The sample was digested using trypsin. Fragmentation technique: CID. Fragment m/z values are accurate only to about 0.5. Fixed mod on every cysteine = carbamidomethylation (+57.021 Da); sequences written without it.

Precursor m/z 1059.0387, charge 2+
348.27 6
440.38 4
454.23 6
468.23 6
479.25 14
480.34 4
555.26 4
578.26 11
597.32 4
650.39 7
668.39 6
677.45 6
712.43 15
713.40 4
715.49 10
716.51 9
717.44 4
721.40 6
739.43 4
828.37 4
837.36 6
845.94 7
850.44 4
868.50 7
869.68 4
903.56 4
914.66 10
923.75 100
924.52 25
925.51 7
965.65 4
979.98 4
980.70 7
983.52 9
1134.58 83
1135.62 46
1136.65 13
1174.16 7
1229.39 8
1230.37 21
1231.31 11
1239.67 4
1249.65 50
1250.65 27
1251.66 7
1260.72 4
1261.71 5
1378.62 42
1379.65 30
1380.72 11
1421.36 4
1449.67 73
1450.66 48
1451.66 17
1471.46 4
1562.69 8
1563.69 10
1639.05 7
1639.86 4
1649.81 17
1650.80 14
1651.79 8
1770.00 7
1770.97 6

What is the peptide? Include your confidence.
TGLPVSIAEDPLSCVVMGSGK
Estimated probability: 99%

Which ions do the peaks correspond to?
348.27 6 y4
440.38 4 a5
454.23 6 unassigned
468.23 6 b5
479.25 14 y5
480.34 4 y5 13C
555.26 4 b6
578.26 11 y6
597.32 4 unassigned
650.39 7 b7-H2O
668.39 6 b7
677.45 6 y7
712.43 15 unassigned
713.40 4 unassigned
715.49 10 unassigned
716.51 9 unassigned
717.44 4 unassigned
721.40 6 b8-H2O
739.43 4 b8
828.37 4 unassigned
837.36 6 y8
845.94 7 unassigned
850.44 4 b9-H2O
868.50 7 b9
869.68 4 b9 13C
903.56 4 unassigned
914.66 10 y18-H2O²⁺
923.75 100 y18²⁺
924.52 25 unassigned
925.51 7 unassigned
965.65 4 b10-H2O
979.98 4 y19²⁺
980.70 7 unassigned
983.52 9 b10
1134.58 83 y11
1135.62 46 y11 13C
1136.65 13 unassigned
1174.16 7 unassigned
1229.39 8 unassigned
1230.37 21 unassigned
1231.31 11 unassigned
1239.67 4 unassigned
1249.65 50 y12
1250.65 27 y12 13C
1251.66 7 unassigned
1260.72 4 unassigned
1261.71 5 unassigned
1378.62 42 y13
1379.65 30 y13 13C
1380.72 11 unassigned
1421.36 4 unassigned
1449.67 73 y14
1450.66 48 y14 13C
1451.66 17 unassigned
1471.46 4 unassigned
1562.69 8 y15
1563.69 10 unassigned
1639.05 7 unassigned
1639.86 4 unassigned
1649.81 17 y16
1650.80 14 y16 13C
1651.79 8 unassigned
1770.00 7 b17
1770.97 6 b17 13C

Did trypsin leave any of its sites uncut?
Count: 0.

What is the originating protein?
Cell shape-determining protein MreB (mreB, A0A150WCL3, Bdellovibrio bacteriovorus), residues 313 to 333.

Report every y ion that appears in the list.
y4, y5, y6, y7, y8, y11, y12, y13, y14, y15, y16, y18 and y19.

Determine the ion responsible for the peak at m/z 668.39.
That peak, m/z 668.39, is b7: the first 7 residues (TGLPVSI), charge 1+.